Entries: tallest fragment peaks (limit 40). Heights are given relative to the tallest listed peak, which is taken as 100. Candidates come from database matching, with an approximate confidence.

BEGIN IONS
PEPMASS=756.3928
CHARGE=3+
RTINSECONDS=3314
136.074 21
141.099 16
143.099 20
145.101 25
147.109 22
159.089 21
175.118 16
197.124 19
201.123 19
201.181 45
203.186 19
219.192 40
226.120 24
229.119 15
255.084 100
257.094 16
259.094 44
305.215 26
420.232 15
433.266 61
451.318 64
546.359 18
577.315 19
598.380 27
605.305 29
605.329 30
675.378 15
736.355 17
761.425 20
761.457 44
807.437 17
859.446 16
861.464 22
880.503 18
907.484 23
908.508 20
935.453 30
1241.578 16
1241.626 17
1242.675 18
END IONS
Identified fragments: 451.32 (y1); 433.27 (b1); 761.46 (b4); 598.38 (y2); 305.22 (tag ion); 908.51 (b5); 546.36 (b2); 1241.63 (b8)
Suggested sequence: (+304.21)-QITNFMSDIADEFK(+304.21)
How sure: high
Mods: an iTRAQ 8-plex tag on the N-terminus and an iTRAQ 8-plex tag on K14
Formula: C87[13C]14H159N23[15N]2O31S
Precursor error: -8.8 ppm
Cleavages seen: 7 of 13
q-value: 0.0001
Residues whose order the peaks leave open: T3-N4, M6-D8, I9-E12

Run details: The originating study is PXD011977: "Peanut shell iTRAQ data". Sampled organism(s): Arachis hypogaea. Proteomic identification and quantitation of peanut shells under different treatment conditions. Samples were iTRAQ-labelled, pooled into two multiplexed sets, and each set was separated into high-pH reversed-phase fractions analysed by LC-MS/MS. Conditions of this sample: run type: fraction series; material: shell; extract: high-pH reversed-phase peptide fraction; itraq channels: mixed treatment conditions. Proteolysis: trypsin. Spectra were acquired on TripleTOF 5600.